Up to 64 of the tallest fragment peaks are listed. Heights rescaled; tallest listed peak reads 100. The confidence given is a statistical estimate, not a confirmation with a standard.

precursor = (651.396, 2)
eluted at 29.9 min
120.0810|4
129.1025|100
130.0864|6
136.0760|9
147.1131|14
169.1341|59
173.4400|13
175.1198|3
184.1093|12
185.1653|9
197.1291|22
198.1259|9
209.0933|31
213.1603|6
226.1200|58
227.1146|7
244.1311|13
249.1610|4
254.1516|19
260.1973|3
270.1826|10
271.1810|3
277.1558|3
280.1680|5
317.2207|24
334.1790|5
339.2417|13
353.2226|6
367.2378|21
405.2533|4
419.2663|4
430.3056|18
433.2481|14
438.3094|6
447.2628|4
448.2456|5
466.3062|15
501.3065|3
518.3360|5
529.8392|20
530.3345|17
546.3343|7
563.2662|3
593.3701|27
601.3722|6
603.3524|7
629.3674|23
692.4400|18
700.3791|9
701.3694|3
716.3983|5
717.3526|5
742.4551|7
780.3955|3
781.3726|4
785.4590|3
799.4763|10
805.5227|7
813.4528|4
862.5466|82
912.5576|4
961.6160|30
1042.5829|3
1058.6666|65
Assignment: DKPVGLVYIGIK [very strong]
Modified residues: none; Chemical formula: C62H104N14O16; Share of listed intensity explained: 75%; Observed mass: 1300.777 Da; Stretches of unproven order: D1-K2
Annotation: 129.1025 -> y(1)-H2O, 130.0864 -> y(1)-NH3, 136.0760 -> imm Y, 147.1131 -> y(1), 169.1341 -> internal PV-CO, 185.1653 -> internal LV-CO, 197.1291 -> internal PV, 213.1603 -> internal LV, 226.1200 -> b(2)-H2O, 244.1311 -> b(2), 249.1610 -> internal YI-CO, 254.1516 -> internal PVG, 260.1973 -> y(2), 270.1826 -> internal VGL, 277.1558 -> internal YI, 317.2207 -> y(3), 334.1790 -> internal YIG, 367.2378 -> internal PVGL, 430.3056 -> y(4), 433.2481 -> internal GLVY, 447.2628 -> internal YIGI, 466.3062 -> internal PVGLV, 529.8392 -> y(10)++, 593.3701 -> y(5), 629.3674 -> internal PVGLVY, 692.4400 -> y(6), 805.5227 -> y(7), 862.5466 -> y(8), 961.6160 -> y(9), 1058.6666 -> y(10)

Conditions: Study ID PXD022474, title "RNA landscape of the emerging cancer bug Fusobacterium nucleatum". The sample under study is from Fusobacterium nucleatum subsp. nucleatum ATCC 23726. The proteins had been digested by trypsin. The peptide ions were fragmented by HCD; the mass spectrometer was Orbitrap Fusion.